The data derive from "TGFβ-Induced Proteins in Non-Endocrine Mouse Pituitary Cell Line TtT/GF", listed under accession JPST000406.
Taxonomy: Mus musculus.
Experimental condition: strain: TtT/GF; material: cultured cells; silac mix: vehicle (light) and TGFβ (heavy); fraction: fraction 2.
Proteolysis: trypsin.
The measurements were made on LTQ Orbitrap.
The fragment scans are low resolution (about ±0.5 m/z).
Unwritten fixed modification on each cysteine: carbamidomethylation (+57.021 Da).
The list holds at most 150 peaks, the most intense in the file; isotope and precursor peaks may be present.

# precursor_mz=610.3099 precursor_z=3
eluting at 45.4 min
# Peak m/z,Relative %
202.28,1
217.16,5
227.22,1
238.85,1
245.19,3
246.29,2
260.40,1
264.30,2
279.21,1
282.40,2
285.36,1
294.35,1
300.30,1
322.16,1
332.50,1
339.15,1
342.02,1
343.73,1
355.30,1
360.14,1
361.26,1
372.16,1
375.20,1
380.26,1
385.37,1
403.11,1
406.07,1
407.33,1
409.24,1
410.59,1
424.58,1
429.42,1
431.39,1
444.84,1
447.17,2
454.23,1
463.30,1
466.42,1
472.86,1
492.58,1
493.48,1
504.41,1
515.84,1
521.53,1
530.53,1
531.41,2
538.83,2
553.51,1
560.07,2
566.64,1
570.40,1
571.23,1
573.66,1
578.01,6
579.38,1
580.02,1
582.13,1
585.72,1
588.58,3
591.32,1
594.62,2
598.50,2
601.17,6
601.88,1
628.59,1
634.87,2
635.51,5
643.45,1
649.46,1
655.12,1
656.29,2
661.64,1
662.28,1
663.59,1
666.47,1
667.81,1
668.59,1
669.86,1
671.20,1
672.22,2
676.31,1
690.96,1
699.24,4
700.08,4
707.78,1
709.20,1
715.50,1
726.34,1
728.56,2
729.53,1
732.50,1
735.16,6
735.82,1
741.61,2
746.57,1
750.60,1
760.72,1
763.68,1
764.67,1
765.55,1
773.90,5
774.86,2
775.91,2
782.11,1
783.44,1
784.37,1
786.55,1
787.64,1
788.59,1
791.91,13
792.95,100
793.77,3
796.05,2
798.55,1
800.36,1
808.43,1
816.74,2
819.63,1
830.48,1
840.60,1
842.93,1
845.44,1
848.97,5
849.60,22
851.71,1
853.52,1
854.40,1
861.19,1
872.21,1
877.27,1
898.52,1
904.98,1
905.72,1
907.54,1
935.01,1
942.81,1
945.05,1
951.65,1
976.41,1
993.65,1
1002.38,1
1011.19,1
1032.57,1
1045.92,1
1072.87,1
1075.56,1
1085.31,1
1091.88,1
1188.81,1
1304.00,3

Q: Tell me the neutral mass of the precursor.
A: A neutral mass of 1827.908 Da follows from (m/z − 1.00728) × 3.

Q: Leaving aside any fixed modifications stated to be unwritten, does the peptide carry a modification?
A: Yes, this peptide has a heavy SILAC label on R12 and a heavy SILAC label on K16.

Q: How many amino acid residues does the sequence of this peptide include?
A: Residues: 16.

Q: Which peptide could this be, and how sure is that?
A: MLDAEDIVNTAR[Label:13C(6)]PDEK[Label:13C(6)] [0.99]

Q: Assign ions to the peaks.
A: [(217.16, "a2+"), (245.19, "b2+"), (578.01, "y10++"), (635.51, "y11++"), (700.08, "y12++"), (792.95, "y14++"), (849.60, "y15++")]

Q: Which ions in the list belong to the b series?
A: b2.

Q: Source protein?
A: Alpha-actinin-4 (Actn4, P57780), residues 241 to 256.

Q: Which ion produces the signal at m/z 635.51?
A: The identity of the m/z 635.51 peak is y11++: the last 11 residues (DIVNTARPDEK), charge 2+.

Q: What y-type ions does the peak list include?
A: y10, y11, y12, y14 and y15.